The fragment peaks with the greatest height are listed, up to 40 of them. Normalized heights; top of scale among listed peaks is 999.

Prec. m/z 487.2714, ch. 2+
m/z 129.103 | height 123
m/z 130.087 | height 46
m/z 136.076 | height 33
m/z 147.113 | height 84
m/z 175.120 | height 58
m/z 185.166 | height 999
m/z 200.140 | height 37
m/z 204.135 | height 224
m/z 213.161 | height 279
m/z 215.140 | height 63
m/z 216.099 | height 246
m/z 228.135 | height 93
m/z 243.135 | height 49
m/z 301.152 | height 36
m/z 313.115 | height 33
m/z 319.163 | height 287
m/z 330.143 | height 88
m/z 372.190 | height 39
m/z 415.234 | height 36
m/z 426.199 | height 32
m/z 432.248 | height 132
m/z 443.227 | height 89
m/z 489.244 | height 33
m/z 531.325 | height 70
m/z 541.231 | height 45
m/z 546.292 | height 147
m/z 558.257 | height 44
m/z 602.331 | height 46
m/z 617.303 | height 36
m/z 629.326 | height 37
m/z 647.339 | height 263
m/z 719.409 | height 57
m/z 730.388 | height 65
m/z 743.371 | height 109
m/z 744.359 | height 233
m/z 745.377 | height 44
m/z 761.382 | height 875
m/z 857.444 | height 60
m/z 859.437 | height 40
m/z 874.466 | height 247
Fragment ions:
- y1-H2O, 129.10
- y1-NH3, 130.09
- y1, 147.11
- a2, 185.17
- internal LN-CO, 200.14
- y2, 204.14
- b2, 213.16
- internal NT, 216.10
- internal LN, 228.14
- y3-H2O, 301.15
- y3, 319.16
- internal NTN, 330.14
- y7-H2O²⁺, 372.19
- y4, 432.25
- internal LNTN, 443.23
- y5, 546.29
- y6-H2O, 629.33
- y6, 647.34
- y7-H2O, 743.37
- y7-NH3, 744.36
- y7, 761.38
- y8-NH3, 857.44
- y8, 874.47
Leading candidate: VLNTNIDGK, 99%
Modified residues: none | Molecular formula: C41H72N12O15 | Theoretical neutral mass: 972.5240 Da | Error: +4.3 ppm | Matched intensity: 86% | Cleavages seen: 8 of 8

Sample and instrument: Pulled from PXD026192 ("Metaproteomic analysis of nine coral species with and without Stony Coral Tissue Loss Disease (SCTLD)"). Experimental condition: organism: Colpophyllia natans; material: coral nubbin (tissue with skeleton). The digestion used trypsin. The mass spectrometer used for acquisition was Orbitrap Fusion Lumos.